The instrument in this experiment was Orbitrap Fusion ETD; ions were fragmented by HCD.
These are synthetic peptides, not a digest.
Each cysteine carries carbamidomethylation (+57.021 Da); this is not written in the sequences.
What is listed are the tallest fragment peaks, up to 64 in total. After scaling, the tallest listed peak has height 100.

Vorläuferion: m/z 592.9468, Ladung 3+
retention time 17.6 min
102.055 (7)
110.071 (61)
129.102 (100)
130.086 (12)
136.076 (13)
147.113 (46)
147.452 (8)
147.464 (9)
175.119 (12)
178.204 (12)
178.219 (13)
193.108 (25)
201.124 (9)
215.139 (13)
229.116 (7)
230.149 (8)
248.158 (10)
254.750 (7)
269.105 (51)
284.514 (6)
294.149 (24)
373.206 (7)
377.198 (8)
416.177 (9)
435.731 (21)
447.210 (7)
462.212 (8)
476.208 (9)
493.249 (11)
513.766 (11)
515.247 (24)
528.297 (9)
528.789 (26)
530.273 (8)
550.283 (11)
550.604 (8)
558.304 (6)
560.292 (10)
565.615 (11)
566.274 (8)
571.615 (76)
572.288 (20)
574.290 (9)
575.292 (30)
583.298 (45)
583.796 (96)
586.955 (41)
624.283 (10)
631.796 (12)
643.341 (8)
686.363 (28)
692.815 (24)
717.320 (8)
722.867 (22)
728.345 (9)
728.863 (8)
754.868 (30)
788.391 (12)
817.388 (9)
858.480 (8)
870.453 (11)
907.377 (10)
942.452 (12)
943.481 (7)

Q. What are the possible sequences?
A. HMFVKQVDM[+15.9949]DHVM[+15.9949]K
Estimated probability: 99%
Runners-up: none

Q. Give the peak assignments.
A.
  147.113 y1
  294.149 y2
  530.273 y4
  907.377 y7
  631.796 y10(2+)
  754.868 y12(2+)
  269.105 b2
  416.177 b3
  515.247 b4
  643.341 b5
  870.453 b7
  435.731 b7(2+)
  493.249 b8(2+)
  624.283 b10(2+)
  692.815 b11(2+)
  129.102 y1-H2O
  130.086 y1-NH3
  230.149 y2-CH4SO
  728.345 y6-CH4SO
  722.867 y12-CH4SO(2+)
  377.198 b6-H2O(2+)
  571.615 precursor-CH4SO(3+)
  586.955 precursor-H2O(3+)
  110.071 imm H

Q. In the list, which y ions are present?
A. y1, y2, y4, y7, y10 and y12.

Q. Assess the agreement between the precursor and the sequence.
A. The expected m/z is 592.9458, making the error +1.6 ppm.